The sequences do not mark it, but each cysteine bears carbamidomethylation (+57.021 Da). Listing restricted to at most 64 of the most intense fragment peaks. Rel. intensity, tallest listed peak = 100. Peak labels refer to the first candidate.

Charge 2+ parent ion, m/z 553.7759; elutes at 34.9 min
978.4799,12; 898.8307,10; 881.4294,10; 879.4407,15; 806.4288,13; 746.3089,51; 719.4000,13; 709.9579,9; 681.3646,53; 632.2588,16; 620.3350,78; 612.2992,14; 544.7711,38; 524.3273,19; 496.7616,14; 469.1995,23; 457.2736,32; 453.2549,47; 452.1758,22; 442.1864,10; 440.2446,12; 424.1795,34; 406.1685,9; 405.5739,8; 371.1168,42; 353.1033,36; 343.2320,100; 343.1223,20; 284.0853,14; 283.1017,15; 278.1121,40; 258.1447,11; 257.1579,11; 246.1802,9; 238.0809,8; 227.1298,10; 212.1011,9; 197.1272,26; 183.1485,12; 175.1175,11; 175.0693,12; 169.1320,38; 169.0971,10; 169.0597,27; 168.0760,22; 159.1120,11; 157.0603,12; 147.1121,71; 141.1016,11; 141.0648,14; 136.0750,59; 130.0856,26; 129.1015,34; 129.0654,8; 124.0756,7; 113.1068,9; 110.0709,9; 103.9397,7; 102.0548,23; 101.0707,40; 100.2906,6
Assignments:
y1 +K 147.11
y2 +V 246.18
y3 +P 343.23
y4 +N 457.27
y5 +Y 620.34
y6 +V 719.40
y7 +S 806.43
y9 +GD 978.48
y1-H2O 129.10
y1-NH3 130.09
y4-NH3 440.24
b2-H2O 168.08
b2-NH3 169.06
b3-H2O 283.10
b3-NH3 284.09
b4-NH3 371.12
b5-H2O 469.20
b6-H2O 632.26
b7-H2O 746.31
a1 101.07
prec-H2O 2+ 544.77
PV-CO internal 169.13
PV internal 197.13
NP internal 212.10
YN internal 278.11
imm. Y 136.08
Possible peptides:
* QGDSVYNPVK (99%)
PTMs: none
Monoisotopic mass: 1105.5404 Da
Precursor error: -2.8 ppm
Intensity explained: 62%
Cleavages seen: 8 of 9
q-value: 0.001

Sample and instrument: For digestion, trypsin was used. Tandem mass spectra were obtained on Q Exactive by means of HCD fragmentation.